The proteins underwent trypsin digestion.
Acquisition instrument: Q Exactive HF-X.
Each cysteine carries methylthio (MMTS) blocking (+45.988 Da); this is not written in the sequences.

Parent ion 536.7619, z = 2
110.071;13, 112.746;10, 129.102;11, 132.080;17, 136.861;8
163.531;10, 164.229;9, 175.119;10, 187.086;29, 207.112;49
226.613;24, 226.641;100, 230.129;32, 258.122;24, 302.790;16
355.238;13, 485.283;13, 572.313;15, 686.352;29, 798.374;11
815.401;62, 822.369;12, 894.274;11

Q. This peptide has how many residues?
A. Peptide length = 9 residues.

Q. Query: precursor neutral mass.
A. It comes to 1071.509 Da, via (m/z − 1.00728) × 2.

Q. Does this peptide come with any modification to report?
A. No reportable modification.

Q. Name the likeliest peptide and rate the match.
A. AWENSPNVR
Confidence in the match: confident, 99%

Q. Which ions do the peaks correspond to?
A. 175.119 y1, 230.129 a2, 258.122 b2, 485.283 y4, 572.313 y5, 686.352 y6, 798.374 y7-NH3, 815.401 y7

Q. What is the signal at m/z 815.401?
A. You are looking at y7 at m/z 815.401, which corresponds to the last 7 residues (ENSPNVR), charge 1+.

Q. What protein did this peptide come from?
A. Protein PRRC2C (PRRC2C, Q9Y520), residues 2256 to 2264.